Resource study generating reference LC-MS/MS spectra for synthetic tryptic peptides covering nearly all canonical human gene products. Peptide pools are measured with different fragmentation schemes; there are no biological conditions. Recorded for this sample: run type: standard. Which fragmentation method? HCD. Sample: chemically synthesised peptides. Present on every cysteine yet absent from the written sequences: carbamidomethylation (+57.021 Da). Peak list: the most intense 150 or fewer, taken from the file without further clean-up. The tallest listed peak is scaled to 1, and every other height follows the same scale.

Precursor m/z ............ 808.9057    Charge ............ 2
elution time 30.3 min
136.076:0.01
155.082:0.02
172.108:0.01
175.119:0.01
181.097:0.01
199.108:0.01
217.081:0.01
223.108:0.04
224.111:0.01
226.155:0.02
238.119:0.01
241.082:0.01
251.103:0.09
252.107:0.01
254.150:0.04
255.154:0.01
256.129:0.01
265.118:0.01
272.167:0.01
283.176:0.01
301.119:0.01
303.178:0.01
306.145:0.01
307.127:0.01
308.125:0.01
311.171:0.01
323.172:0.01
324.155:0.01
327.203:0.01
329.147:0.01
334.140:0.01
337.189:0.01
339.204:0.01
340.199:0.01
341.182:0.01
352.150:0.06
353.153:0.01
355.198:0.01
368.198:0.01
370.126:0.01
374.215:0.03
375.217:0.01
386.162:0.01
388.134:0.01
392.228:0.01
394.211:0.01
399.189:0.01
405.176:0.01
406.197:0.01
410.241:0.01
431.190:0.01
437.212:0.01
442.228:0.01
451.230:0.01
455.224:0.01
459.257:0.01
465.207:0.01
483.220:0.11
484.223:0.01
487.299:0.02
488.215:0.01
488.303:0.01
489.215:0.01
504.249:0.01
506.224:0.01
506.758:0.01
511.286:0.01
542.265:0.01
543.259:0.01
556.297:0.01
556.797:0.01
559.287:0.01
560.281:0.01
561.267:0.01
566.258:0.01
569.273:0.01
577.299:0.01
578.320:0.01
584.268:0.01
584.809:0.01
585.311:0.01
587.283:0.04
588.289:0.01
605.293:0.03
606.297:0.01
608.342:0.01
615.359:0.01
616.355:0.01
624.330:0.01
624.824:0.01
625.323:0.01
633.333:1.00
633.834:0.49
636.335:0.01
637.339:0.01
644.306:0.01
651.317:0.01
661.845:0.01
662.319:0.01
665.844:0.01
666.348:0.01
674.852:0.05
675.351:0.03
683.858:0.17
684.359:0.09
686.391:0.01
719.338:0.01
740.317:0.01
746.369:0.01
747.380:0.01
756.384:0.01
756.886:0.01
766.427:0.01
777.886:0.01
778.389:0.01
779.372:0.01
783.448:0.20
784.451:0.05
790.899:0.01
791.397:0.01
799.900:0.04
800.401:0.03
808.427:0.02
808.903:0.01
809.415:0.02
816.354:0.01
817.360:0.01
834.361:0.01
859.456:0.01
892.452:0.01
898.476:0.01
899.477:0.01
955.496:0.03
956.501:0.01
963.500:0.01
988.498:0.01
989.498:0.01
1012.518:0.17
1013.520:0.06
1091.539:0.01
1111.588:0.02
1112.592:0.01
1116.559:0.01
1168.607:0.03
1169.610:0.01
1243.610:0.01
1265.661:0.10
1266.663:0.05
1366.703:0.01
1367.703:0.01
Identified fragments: {"136.076": "immonium Y", "155.082": "internal PG", "175.119": "y1", "181.097": "internal TP-H2O", "199.108": "internal TP", "223.108": "a2", "224.111": "a2 iso1", "238.119": "internal TPG-H2O", "251.103": "b2", "252.107": "b2 iso1", "254.150": "internal PGV", "255.154": "internal PGV iso1", "256.129": "internal TPG", "265.118": "internal YT", "303.178": "y2", "311.171": "internal PGVG", "324.155": "a3", "329.147": "internal VGGD", "334.140": "b3-H2O", "352.150": "b3", "353.153": "b3 iso1", "355.198": "internal TPGV", "374.215": "y3", "375.217": "y3 iso1", "410.241": "internal PAQL", "431.190": "b4-H2O", "483.220": "internal PGVGGD", "484.223": "internal PGVGGD iso1", "487.299": "y4", "488.215": "b5-H2O", "488.303": "y4 iso1", "489.215": "b5-H2O iso1", "506.224": "b5", "506.758": "y10++", "556.297": "y11++", "556.797": "y11++ iso1", "577.299": "a6", "584.809": "y12++", "585.311": "y12++ iso1", "587.283": "b6-H2O", "588.289": "b6-H2O iso1", "605.293": "b6", "606.297": "b6 iso1", "615.359": "y5", "624.330": "y13-H2O++", "624.824": "y13-NH3++", "625.323": "y13-NH3++ iso1", "633.333": "y13++", "633.834": "y13++ iso1", "644.306": "b7-H2O", "662.319": "b7", "674.852": "y14-H2O++", "675.351": "y14-H2O++ iso1", "683.858": "y14++", "684.359": "y14++ iso1", "686.391": "y6", "719.338": "b8", "756.384": "y15-H2O++", "756.886": "y15-H2O++ iso1", "766.427": "y7-NH3", "783.448": "y7", "784.451": "y7 iso1", "799.900": "precursor-H2O++", "800.401": "precursor-H2O++ iso1", "808.903": "precursor++", "816.354": "b9-H2O", "817.360": "b9-H2O iso1", "834.361": "b9", "898.476": "y8", "899.477": "y8 iso1", "955.496": "y9", "956.501": "y9 iso1", "1012.518": "y10", "1013.520": "y10 iso1", "1111.588": "y11", "1112.592": "y11 iso1", "1168.607": "y12", "1169.610": "y12 iso1", "1265.661": "y13", "1266.663": "y13 iso1", "1366.703": "y14", "1367.703": "y14 iso1"}
Ranked matches: {"SYTPGVGGDPAQLAQR": "99%"}
Modified residues: none; Theoretical neutral mass: 1615.7954 Da; Backbone bonds with an ion: 14 of 15; Precursor neutral mass: 1615.797 Da; Order not fixed by the main ion series: S1-Y2